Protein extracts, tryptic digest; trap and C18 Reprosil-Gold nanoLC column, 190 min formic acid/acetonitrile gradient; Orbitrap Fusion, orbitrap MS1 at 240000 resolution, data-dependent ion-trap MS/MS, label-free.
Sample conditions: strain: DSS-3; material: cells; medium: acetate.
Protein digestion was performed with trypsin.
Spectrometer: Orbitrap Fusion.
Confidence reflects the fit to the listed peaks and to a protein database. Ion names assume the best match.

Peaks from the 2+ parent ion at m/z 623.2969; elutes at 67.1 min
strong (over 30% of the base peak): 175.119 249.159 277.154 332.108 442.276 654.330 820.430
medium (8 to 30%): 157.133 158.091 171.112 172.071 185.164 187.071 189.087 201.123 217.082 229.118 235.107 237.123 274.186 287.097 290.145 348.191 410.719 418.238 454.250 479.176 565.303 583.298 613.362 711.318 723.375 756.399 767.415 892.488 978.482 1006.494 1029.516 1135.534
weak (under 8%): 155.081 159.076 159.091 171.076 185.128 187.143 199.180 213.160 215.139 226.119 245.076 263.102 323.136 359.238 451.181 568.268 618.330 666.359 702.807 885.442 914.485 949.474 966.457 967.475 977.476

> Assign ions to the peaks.
175.119 [y1], 454.250 [y4], 583.298 [y5], 654.330 [y6], 767.415 [y7], 914.485 [y8], 1029.516 [y9], 217.082 [b2], 332.108 [b3], 479.176 [b4], 158.091 [y1-NH3], 189.087 [a2], 451.181 [a4]

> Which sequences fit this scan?
SEDFIAEAAHR - very strong

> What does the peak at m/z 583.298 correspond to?
m/z 583.298 represents y5, namely the last 5 residues (EAAHR), charge 1+.